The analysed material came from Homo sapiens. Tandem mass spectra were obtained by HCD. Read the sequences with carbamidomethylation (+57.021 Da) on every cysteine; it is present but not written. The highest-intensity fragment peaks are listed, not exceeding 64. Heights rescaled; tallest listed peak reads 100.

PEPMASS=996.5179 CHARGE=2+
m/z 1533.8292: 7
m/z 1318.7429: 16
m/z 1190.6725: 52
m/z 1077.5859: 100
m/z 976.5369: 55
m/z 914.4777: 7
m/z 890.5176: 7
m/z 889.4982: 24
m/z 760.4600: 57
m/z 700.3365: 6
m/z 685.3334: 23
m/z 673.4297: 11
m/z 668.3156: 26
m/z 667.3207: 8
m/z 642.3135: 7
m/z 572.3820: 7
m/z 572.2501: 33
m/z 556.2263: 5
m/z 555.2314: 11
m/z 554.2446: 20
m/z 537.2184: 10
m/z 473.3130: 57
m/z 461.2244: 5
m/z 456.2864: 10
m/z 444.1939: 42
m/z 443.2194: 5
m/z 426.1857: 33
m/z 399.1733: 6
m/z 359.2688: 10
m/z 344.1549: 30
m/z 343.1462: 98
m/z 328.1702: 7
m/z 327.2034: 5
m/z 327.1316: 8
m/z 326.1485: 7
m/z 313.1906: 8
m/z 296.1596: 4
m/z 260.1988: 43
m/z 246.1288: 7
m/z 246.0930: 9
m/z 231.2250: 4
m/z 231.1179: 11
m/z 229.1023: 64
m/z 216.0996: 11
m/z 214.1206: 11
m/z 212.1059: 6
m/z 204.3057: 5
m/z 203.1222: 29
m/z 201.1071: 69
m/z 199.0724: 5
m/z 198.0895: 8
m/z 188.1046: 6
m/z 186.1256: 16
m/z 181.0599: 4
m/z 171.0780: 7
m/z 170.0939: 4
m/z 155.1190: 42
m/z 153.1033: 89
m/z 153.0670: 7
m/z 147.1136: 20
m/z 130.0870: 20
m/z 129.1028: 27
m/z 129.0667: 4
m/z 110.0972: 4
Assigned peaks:
129.1028  y(1)-H2O
130.0870  y(1)-NH3
147.1136  y(1)
186.1256  VN-CO internal
188.1046  NT-CO internal
198.0895  NT-H2O internal
201.1071  MP-CO internal
203.1222  a(2)
214.1206  VN internal
216.0996  NT internal
229.1023  MP internal
231.1179  b(2)
246.0930  MN internal
260.1988  y(2)
313.1906  VNV internal
327.2034  NVL internal
328.1702  b(3)
343.1462  PMN internal
359.2688  y(3)
444.1939  PMNT internal
456.2864  y(4)-NH3
473.3130  y(4)
556.2263  b(5)-NH3
572.2501  PMNTQ internal
572.3820  y(5)
673.4297  y(6)
760.4600  y(7)
889.4982  y(8)
976.5369  y(9)
1077.5859  y(10)
1190.6725  y(11)
1318.7429  y(12)
1533.8292  y(14)
Proposed peptide: VMPMNTQLTSESTVNVLK, 99%
Mods: none | Elemental formula: C84H146N22O29S2 | Calculated mass: 1991.0067 Da | Intensity explained: 70% | Protein: Voltage-dependent calcium channel gamma-5 subunit (CACNG5, Q9UF02) | Protein's organism: Homo sapiens | Observed mass: 1991.021 Da | Residues the ladder does not order: V1-M2, N5-T6